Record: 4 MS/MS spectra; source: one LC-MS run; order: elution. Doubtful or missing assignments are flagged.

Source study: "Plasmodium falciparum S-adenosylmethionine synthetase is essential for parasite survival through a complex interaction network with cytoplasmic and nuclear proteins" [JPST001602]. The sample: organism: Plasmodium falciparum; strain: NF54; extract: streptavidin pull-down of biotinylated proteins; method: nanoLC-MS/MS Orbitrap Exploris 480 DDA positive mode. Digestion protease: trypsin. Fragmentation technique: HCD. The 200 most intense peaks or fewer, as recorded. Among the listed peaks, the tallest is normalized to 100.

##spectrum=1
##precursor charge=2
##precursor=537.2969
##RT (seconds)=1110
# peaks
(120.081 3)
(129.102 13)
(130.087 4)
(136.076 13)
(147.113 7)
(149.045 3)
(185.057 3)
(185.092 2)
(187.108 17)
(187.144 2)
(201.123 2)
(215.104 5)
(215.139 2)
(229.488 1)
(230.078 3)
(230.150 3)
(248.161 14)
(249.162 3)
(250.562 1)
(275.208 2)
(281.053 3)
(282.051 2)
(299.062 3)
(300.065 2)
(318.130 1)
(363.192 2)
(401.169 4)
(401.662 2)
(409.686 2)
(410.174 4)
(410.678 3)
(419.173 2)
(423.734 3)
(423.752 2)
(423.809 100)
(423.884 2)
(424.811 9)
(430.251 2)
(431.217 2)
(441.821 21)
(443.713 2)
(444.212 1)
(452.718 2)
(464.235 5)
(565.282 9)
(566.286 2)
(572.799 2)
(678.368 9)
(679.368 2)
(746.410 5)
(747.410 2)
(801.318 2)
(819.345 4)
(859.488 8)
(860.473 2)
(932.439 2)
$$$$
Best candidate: DVIDENIKK
Estimated confidence: possible
Neutral mass: 1072.579 Da
Assignments: y1 +K = 147.113; y2 +K = 275.208; y6 = 746.410; y7 +I = 859.488; y7^2+ = 430.251; b2 +DV = 215.104; b8^2+ = 464.235; y1-H2O = 129.102; y1-NH3 = 130.087; a2 = 187.108; y6 iso1 = 747.410

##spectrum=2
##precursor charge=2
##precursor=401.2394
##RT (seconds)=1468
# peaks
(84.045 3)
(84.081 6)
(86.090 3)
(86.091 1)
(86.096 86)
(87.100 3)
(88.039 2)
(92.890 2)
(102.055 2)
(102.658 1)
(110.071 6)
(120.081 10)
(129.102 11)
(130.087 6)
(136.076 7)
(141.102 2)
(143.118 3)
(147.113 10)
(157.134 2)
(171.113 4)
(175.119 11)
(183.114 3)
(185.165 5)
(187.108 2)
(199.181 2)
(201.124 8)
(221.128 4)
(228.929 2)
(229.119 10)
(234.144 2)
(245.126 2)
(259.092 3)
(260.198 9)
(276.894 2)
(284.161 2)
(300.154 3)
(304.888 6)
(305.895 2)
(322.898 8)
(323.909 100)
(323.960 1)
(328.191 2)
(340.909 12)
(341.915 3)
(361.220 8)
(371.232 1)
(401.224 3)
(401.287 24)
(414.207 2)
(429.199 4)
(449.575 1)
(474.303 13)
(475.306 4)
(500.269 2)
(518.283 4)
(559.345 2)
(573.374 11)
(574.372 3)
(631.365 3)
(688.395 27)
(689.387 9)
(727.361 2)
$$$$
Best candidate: LGIEEIK
Estimated confidence: probable
Theoretical neutral mass: 800.4644 Da
Mass error: -0.2 ppm
Bonds covered: 5 of 6
Neutral mass: 800.464 Da
Order not fixed by the main ion series: none
Assignments: y1 +K = 147.113; y2 +I = 260.198; y4 +EE = 518.283; y5 +I = 631.365; y6 +G = 688.395; b2 +LG = 171.113; y1-H2O = 129.102; y1-NH3 = 130.087; y3-H2O = 371.232; y4-H2O = 500.269; a2 = 143.118; internal GIE = 300.154; internal GIEE = 429.199; imm. E-H2O = 84.045; imm. K-NH3 = 84.081; imm. L/I = 86.096; imm. E = 102.055; imm. L/I iso1 = 87.100

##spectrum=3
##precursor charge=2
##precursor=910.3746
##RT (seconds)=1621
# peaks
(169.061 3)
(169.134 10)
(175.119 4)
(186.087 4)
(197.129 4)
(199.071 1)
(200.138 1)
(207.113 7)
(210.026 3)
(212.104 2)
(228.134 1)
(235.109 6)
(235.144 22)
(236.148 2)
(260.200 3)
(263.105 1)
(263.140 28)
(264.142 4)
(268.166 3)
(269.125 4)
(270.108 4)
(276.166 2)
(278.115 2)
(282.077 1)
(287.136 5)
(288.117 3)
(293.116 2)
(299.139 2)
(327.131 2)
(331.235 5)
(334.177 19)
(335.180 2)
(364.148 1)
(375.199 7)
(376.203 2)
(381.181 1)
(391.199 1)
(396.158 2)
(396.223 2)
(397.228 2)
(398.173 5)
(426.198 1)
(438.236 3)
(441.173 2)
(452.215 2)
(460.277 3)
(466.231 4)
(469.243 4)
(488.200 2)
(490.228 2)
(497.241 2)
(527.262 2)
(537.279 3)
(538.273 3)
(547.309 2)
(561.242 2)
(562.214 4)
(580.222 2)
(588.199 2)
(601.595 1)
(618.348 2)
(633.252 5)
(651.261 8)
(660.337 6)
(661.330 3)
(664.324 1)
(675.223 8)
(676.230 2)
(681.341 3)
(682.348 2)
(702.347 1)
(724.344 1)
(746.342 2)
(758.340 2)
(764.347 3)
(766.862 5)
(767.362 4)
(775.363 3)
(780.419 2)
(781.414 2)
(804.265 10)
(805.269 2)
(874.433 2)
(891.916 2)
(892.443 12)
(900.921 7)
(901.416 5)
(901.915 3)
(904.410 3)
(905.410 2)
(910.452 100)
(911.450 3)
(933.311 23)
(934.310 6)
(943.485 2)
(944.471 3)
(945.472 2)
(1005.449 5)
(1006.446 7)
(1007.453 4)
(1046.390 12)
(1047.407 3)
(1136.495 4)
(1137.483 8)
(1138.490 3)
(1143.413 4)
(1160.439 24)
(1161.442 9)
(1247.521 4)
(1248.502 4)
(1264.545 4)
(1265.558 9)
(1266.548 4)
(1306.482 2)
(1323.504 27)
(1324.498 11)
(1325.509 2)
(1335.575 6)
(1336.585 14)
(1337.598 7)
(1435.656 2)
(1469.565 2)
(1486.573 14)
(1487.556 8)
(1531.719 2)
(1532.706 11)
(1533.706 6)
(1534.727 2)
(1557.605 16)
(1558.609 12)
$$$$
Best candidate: not identified
Neutral mass: 1818.735 Da

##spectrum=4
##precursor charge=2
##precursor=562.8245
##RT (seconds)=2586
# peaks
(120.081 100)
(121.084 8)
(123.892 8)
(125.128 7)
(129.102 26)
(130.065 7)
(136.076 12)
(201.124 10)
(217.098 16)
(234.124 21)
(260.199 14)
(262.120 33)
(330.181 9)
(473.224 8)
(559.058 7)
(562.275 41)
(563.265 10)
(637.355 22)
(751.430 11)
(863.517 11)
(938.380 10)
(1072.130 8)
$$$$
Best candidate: FNLIETFLK
Estimated confidence: possible
Neutral mass: 1123.634 Da
Assignments: y2 +LK = 260.199; y5 +ETF = 637.355; y7 +LI = 863.517; b2 +FN = 262.120; y1-H2O = 129.102; a2 = 234.124; imm. F = 120.081; imm. F iso1 = 121.084